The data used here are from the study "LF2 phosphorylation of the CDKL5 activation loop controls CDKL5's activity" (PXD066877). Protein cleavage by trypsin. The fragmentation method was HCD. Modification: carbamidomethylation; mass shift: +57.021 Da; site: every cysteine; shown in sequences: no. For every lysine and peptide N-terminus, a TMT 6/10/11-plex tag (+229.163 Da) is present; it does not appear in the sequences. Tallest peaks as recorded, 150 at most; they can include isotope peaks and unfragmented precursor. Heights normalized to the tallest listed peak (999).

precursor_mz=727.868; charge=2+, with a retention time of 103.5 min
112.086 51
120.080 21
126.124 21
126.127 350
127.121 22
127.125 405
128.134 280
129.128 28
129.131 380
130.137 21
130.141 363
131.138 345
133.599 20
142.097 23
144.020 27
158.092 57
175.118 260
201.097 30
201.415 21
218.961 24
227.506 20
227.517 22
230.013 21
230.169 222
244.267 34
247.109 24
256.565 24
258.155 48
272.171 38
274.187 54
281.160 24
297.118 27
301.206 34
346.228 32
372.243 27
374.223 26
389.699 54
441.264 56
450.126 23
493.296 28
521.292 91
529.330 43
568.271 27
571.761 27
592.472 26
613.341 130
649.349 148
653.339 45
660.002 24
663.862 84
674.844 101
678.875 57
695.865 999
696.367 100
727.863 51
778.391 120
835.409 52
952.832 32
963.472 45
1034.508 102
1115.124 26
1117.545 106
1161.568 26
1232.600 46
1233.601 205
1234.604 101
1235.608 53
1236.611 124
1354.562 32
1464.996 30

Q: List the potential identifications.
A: GSFQEGQAM[+15.9949]VR 99%

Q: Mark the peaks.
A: R-17 immonium 112.086, F immonium 120.080, tag reporter 126.124, tag reporter 126.127, tag reporter 127.121, tag reporter 127.125, tag reporter 128.134, tag reporter 129.128, tag reporter 129.131, tag reporter 130.137, tag reporter 130.141, tag reporter 131.138, y1-17 158.092, y1 175.118, cleaved tag 230.169, y2 274.187, a2 346.228, b2 374.223, a3 493.296, b3 521.292, y6-64 613.341, b4 649.349, precursor-64^2+ 695.865, precursor-64^2+ isotope 696.367, precursor^2+ 727.863, b5 778.391, b6 835.409, b7 963.472, b8 1034.508, b9-64 1117.545

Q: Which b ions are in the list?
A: b2, b3, b4, b5, b6, b7 and b8.

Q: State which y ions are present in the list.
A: y1 and y2.

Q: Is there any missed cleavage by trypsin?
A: Count: 0.

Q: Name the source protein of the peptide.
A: Uncharacterized protein (CHLRE_02g144450v5, A8J0T8), residues 57 to 67.